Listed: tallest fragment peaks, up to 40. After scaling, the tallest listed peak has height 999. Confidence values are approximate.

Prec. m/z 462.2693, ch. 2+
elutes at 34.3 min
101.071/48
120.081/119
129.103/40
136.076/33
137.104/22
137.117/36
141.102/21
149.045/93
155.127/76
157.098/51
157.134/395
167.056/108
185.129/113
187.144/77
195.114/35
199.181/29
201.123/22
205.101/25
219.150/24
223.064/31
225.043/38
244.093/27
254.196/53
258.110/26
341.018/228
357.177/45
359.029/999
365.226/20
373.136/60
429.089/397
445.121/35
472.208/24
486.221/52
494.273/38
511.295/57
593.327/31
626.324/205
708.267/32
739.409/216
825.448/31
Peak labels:
mz,ion
157.134,a2
739.409,y6
626.324,y5
185.129,b2
155.127,y1
373.136,int DQE
511.295,y4
254.196,y2
486.221,int IDQE
101.071,Q immonium
357.177,int IDQ
494.273,y4-NH3
137.117,y1-H2O
472.208,int DQEV
365.226,y3-H2O
Likeliest peptide: ALIDQEVK(+8)
ID confidence: 99%
Alternatives: -
Chemical formula: C34[13C]6H70N8[15N]2O14
Explained intensity: 36%
Order not fixed by the main ion series: A1-L2, Q5-E6

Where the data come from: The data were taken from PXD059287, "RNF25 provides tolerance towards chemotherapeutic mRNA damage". This one is from Homo sapiens. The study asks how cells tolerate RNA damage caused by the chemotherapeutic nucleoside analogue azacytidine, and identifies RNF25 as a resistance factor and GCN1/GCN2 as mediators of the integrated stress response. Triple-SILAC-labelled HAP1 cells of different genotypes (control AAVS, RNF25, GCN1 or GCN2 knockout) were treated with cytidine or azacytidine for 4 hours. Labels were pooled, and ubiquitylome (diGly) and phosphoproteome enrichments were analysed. Sample conditions: strain: HAP1; material: cells; dose: 5 µM; time: 4 hours; extract: diGly (ubiquitin remnant) peptide enrichment. enzyme=trypsin. Fragmentation was carried out by HCD, with Q Exactive Plus as the instrument.